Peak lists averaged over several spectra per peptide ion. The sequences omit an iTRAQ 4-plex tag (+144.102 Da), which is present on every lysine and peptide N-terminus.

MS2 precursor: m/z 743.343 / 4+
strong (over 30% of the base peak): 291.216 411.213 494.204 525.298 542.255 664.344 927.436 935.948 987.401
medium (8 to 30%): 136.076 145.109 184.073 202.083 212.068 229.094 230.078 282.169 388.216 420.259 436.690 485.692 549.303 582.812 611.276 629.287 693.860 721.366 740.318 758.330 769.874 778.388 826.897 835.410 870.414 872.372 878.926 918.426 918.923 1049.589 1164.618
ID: HEMSENDINSNNNYDNNKEEK
Probability correct: 0.99
Modified residues: only the fixed ones
Formula: C112[13C]9H188N35[15N]3O47S
Calculated monoisotopic mass: 2969.3423 Da
Matched intensity: 91%
Residues whose order the peaks leave open: N16-K18
Annotation: y1 = 291.216, y2 = 420.259, y3 = 549.303, y6 = 1049.589, y6^2 = 525.298, y7 = 1164.618, y7^2 = 582.812, y8^2 = 664.344, y9^2 = 721.366, y10^2 = 778.388, y11^2 = 835.410, y12^2 = 878.926, y13^2 = 935.948, b1 = 282.169, b2 = 411.213, b3 = 542.255, b4 = 629.287, b5 = 758.330, b6 = 872.372, b6^2 = 436.690, b7 = 987.401, b7^2 = 494.204, y10-NH3^2 = 769.874, y11-NH3^2 = 826.897, y12-NH3^2 = 870.414, y13-NH3^2 = 927.436, b4-H2O = 611.276, b5-H2O = 740.318, b7-NH3^2 = 485.692, int NS-H2O = 184.073, int NS = 202.083, int NN = 229.094, int ND = 230.078, immonium Y = 136.076, cleaved tag = 145.109

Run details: Material from Plasmodium falciparum was analysed. Fragmentation = HCD.